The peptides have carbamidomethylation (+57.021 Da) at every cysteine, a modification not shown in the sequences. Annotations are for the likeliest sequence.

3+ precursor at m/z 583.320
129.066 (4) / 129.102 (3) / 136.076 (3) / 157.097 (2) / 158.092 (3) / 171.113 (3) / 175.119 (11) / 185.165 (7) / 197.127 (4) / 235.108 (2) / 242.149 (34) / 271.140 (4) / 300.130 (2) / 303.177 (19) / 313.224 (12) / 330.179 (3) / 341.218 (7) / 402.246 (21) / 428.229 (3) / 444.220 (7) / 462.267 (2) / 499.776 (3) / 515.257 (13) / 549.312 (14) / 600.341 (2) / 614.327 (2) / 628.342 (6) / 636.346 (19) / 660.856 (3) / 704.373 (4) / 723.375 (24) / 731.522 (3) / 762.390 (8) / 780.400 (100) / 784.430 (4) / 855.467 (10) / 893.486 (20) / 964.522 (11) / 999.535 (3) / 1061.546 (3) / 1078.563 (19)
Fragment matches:
175.119	y1 +R
303.177	y3 +GA
402.246	y4 +V
549.312	y5 +F
636.346	y6 +S
723.375	y7 +S
780.400	y8 +G
893.486	y9 +L
964.522	y10 +A
1078.563	y11 +N
660.856	y12^2 +K(+114.04)
704.373	y13^2 +S
129.066	b2 +AG
242.149	b3 +L
341.218	b4 +V
784.430	b7 +SK(+114.04)N
855.467	b8 +A
158.092	y1-NH3
762.390	y8-H2O
1061.546	y11-NH3
313.224	a4
129.102	int(VG-CO)
157.097	int(VG)
171.113	int(GL)
235.108	int(SF)
330.179	int(SK(+114.04))
444.220	int(SK(+114.04)N)
515.257	int(SK(+114.04)NA)
Likeliest peptide: AGLVSK(+114.04)NALGSSFVGAR
Est. probability: 99%
Alternatives: nothing close
Mods: a diglycine remnant of ubiquitin on K6
Formula: C75H126N24O24
Matched intensity: 90%

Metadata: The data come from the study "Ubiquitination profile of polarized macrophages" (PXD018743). The sample material stems from Mus musculus. The sample: material: macrophages; treatment: vehicle (PBS); extract: K-ε-GG ubiquitin remnant peptide enrichment. Digestion of the proteins employed trypsin. The peptide ions were fragmented by HCD; the mass spectrometer was Q Exactive.